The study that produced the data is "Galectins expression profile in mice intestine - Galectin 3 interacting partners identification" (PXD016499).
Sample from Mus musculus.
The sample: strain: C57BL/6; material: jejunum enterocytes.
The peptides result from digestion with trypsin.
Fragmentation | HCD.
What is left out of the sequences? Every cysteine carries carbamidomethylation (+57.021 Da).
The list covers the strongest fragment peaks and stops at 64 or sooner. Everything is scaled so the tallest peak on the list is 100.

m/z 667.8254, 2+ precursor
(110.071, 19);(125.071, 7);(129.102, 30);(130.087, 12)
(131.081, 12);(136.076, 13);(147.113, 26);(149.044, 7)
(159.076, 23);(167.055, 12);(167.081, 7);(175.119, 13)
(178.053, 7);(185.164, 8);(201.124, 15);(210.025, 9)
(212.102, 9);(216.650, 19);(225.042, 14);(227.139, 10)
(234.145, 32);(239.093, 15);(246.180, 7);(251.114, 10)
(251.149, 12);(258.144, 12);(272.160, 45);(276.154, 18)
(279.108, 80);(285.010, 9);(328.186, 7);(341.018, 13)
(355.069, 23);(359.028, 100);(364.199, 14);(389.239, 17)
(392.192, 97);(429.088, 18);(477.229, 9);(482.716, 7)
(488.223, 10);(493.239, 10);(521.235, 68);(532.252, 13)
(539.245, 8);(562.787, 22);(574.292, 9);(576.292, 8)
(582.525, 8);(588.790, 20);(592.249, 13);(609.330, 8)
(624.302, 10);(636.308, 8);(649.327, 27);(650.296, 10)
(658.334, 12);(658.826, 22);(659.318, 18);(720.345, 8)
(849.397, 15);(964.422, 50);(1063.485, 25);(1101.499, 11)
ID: SALVDEKDQDSK, probability 0.99
Elemental formula: C54H91N15O24 | Calculated mass: 1333.6361 Da | Intensity explained: 33% | Bond coverage: 10 of 11 | Observed mass: 1333.636 Da
Peak annotations: y1-H2O+ (129.102), y1-NH3+ (130.087), a2+ (131.081), y1+ (147.113), b2+ (159.076), y2+ (234.145), b3+ (272.160), int LVD (328.186), y4+ (477.229), y8++ (482.716), y9++ (532.252), y10++ (588.790), y5+ (592.249), y11++ (624.302), precursor-H2O++ (658.826), precursor-NH3++ (659.318), y6+ (720.345), y7+ (849.397), y8+ (964.422), y9+ (1063.485), b10+ (1101.499)